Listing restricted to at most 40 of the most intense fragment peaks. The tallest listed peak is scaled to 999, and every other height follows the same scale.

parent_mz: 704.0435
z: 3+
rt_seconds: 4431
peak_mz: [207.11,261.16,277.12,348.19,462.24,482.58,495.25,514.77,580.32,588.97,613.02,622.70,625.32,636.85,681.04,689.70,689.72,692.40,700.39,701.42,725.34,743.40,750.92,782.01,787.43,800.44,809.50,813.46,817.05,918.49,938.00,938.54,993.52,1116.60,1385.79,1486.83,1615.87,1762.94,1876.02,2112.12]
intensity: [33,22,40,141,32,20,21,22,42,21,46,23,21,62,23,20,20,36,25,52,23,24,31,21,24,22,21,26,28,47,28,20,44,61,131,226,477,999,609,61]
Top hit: AYIFETLRPTPELSFAVR
Certainty: secure, 99%
Formula: C99H152N24O27
Monoisotopic mass: 2109.1259 Da
Mass error: -8.1 ppm
Cleavages seen: 9 of 17
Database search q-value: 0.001
Precursor neutral mass: 2109.109 Da
Annotation:
mz,ion
207.11,a(2)
261.16,int(IF)
277.12,int(FE)
348.19,b(3)
495.25,b(4)
625.32,int(PTPELS)
636.85,y(11)^2+
692.40,y(6)
725.34,b(6)
918.49,y(8)
1116.60,y(10)
1385.79,y(12)
1486.83,y(13)
1615.87,y(14)
1762.94,y(15)
1876.02,y(16)

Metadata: Protease: trypsin.